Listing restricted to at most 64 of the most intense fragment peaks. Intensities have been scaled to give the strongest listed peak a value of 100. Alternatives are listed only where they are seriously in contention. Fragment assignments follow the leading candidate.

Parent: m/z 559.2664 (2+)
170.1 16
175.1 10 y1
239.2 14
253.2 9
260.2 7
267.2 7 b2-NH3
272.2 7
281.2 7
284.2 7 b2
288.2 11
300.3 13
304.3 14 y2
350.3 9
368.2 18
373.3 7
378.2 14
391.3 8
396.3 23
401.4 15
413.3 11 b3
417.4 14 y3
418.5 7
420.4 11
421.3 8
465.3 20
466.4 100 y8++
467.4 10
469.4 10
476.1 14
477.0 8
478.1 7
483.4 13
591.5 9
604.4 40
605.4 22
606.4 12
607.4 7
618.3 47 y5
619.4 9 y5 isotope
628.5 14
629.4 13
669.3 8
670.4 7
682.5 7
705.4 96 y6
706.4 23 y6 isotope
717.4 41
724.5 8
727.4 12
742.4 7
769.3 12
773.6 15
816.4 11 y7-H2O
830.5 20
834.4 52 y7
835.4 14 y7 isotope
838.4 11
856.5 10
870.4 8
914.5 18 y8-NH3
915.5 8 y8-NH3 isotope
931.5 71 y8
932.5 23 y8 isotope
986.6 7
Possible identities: {"WPESSNLER": "99%"}
Modified residues: none | Share of listed intensity explained: 48% | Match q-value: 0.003 | From protein: DOMON-like domain-containing protein (Bd2499, Q6MKA7) | Residues: 45-53 | Species: Bdellovibrio bacteriovorus | Order taken from the database: S5-N6

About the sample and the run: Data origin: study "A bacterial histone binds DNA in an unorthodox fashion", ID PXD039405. Enzyme: trypsin. Fragmentation | CID. Fragment masses are of low resolution, good to about 0.5 m/z.